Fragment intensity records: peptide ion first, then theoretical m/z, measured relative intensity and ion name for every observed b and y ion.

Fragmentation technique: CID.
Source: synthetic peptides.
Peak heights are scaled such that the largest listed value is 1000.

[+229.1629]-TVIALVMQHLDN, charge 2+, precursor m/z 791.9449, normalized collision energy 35
(331.218,20)[b1] (361.172,10)[y3] (379.169,10)[y6^2] (430.286,60)[b2] (498.231,180)[y4] (543.370,100)[b3] (577.305,20)[y10^2] (611.863,1000)[b9^2]
(614.407,170)[b4] (626.289,70)[y5] (626.840,10)[y11^2] (668.405,780)[b10^2] (725.918,960)[b11^2] (727.492,410)[b5] (757.330,180)[y6] (826.560,520)[b6]
(856.398,60)[y7] (957.600,270)[b7] (969.482,30)[y8] (1040.519,50)[y9] (1085.659,520)[b8] (1153.603,20)[y10] (1222.718,30)[b9] (1252.672,20)[y11]

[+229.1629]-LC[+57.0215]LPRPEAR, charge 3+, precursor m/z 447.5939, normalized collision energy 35
(175.119,40)[y1] (236.629,30)[y4^2] (246.156,350)[y2] (343.254,10)[b1] (363.206,10)[y6^2] (435.265,100)[b5^2] (472.251,90)[y4] (483.791,30)[b6^2]
(499.764,20)[y8^2] (503.285,70)[b2] (548.313,1000)[b7^2] (583.831,120)[b8^2] (616.369,60)[b3]

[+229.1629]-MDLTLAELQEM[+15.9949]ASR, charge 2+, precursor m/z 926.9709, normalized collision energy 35
(476.238,1000)[b2] (589.322,250)[b3] (690.369,250)[b4] (803.453,500)[b5] (850.409,250)[y7] (874.491,500)[b6] (1003.533,750)[b7] (1050.488,250)[y9]
(1116.617,250)[b8] (1377.704,500)[y12]

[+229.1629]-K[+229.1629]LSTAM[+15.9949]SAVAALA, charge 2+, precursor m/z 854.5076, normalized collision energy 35
(553.836,20)[b6^2] (597.352,20)[b7^2] (632.870,100)[b8^2] (682.405,300)[b9^2] (717.923,510)[b10^2] (753.442,1000)[b11^2] (809.984,320)[b12^2] (1264.734,10)[b8]
(1363.802,10)[b9]

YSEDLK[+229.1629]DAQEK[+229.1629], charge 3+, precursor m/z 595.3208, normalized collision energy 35
(376.276,500)[y1] (495.172,100)[b4] (505.318,900)[y2] (540.774,200)[b7^2] (576.293,400)[b8^2] (588.853,200)[y6^2] (633.377,1000)[y3] (640.322,400)[b9^2]
(645.395,300)[y7^2] (702.909,500)[y8^2] (704.414,500)[y4] (767.430,200)[y9^2] (819.441,300)[y5]

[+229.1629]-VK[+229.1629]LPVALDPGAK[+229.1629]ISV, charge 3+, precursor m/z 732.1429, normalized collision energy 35
(329.239,10)[b1] (343.752,40)[b2^2] (400.294,60)[b3^2] (448.820,20)[b4^2] (450.789,70)[y7^2] (498.355,90)[b5^2] (533.873,90)[b6^2] (590.415,80)[b7^2]
(600.363,20)[y10^2] (647.929,1000)[b8^2] (649.898,30)[y11^2] (675.460,450)[y4] (686.497,20)[b2] (696.455,70)[b9^2] (698.424,30)[y12^2] (746.497,20)[y5]
(760.484,20)[b11^2] (799.581,20)[b3] (803.519,30)[y6] (900.572,420)[y7] (933.595,10)[y14^2] (995.702,10)[b5] (1015.599,50)[y8] (1066.739,20)[b6]
(1128.683,10)[y9] (1179.823,20)[b7] (1199.720,20)[y10] (1294.850,50)[b8]

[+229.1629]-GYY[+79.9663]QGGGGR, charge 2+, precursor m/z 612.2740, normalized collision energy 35
(175.119,240)[y1] (202.106,30)[y5^2] (232.140,180)[y2] (266.135,20)[y6^2] (287.192,250)[b1] (289.162,450)[y3] (346.183,750)[y4] (387.650,140)[y7^2]
(403.205,530)[y5] (450.255,400)[b2] (469.182,150)[y8^2] (531.263,550)[y6] (693.285,580)[b3] (774.293,350)[y7] (821.343,780)[b4] (878.365,840)[b5]
(935.386,960)[b6] (937.356,510)[y8] (992.408,610)[b7] (1049.429,1000)[b8]

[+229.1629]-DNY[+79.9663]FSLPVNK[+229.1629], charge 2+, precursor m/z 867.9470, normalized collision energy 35
(345.197,100)[b1] (376.276,120)[y1] (459.240,40)[b2] (490.319,150)[y2] (589.387,20)[y3] (686.440,1000)[y4] (702.270,80)[b3] (799.524,120)[y5]
(849.338,200)[b4] (886.556,110)[y6] (936.370,60)[b5] (1033.624,90)[y7] (1049.454,290)[b6] (1146.507,10)[b7] (1245.575,110)[b8] (1276.654,30)[y8]
(1359.618,70)[b9] (1390.697,110)[y9]

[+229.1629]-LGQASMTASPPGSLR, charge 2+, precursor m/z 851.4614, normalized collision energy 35
(343.254,714)[b1] (400.276,143)[b2] (528.334,357)[b3] (529.309,143)[y5] (599.371,214)[b4] (626.362,571)[y6] (680.338,357)[y14^2] (686.403,214)[b5]
(713.394,286)[y7] (784.431,214)[y8] (817.444,214)[b6] (885.479,286)[y9] (918.492,214)[b7] (989.529,286)[b8] (1016.519,214)[y10] (1076.561,1000)[b9]
(1103.551,286)[y11] (1174.589,357)[y12] (1302.647,71)[y13] (1327.688,143)[b12] (1359.669,571)[y14] (1527.804,143)[b14]

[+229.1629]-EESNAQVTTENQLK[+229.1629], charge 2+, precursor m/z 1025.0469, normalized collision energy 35
(359.213,10)[b1] (376.276,340)[y1] (488.255,30)[b2] (489.360,260)[y2] (575.287,20)[b3] (581.337,10)[y8^2] (617.418,140)[y3] (645.367,20)[y9^2]
(680.885,10)[y10^2] (689.330,290)[b4] (731.461,530)[y4] (760.367,310)[b5] (781.423,20)[y12^2] (845.944,10)[y13^2] (860.504,340)[y5] (888.426,900)[b6]
(961.552,700)[y6] (987.494,850)[b7] (1062.599,1000)[y7] (1088.542,220)[b8] (1161.668,460)[y8] (1189.590,60)[b9] (1289.726,320)[y9] (1318.632,270)[b10]
(1360.763,220)[y10] (1432.675,140)[b11] (1560.734,220)[b12] (1561.838,110)[y12] (1673.818,200)[b13] (1690.881,20)[y13]